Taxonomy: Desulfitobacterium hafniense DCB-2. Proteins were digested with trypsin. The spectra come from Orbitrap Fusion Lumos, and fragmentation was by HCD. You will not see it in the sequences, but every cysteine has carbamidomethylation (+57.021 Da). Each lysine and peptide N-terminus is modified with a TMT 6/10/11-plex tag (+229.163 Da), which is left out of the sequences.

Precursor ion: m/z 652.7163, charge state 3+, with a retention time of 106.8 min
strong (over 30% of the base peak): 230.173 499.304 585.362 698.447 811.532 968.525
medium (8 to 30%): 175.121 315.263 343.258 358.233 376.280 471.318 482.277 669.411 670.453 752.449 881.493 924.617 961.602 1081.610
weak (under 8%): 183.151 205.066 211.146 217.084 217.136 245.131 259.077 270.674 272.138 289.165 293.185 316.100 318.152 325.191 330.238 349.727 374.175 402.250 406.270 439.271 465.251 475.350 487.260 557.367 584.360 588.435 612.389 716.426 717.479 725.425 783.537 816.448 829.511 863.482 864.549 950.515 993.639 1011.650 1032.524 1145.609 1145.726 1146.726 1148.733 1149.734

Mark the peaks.
175.121 y1, 183.151 int. LP-CO, 205.066 int. M(ox)G, 211.146 int. LP, 217.084 int. SE, 230.173 tag ion, 272.138 y2-NH3, 289.165 y2, 318.152 int. M(ox)GL, 325.191 int. PLN, 330.238 a1, 358.233 b1, 402.250 y3, 471.318 b2, 482.277 y4-NH3, 499.304 y4, 557.367 a3, 585.362 b3, 612.389 y5, 669.411 y6, 670.453 a4, 698.447 b4, 752.449 y7-CH4SO, 783.537 a5, 811.532 b5, 816.448 y7, 881.493 y8-CH4SO, 924.617 b6, 968.525 y9-CH4SO, 993.639 b7-H2O, 1011.650 b7, 1032.524 y9, 1081.610 y10-CH4SO, 1145.609 y10

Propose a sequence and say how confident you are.
QLNILISEM(ox)GLPLNR
Posterior probability: 99%

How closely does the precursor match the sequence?
The error is +9.9 ppm, given a calculated m/z of 652.7098.

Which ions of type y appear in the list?
y1, y2, y3, y4, y5, y6, y7, y9 and y10.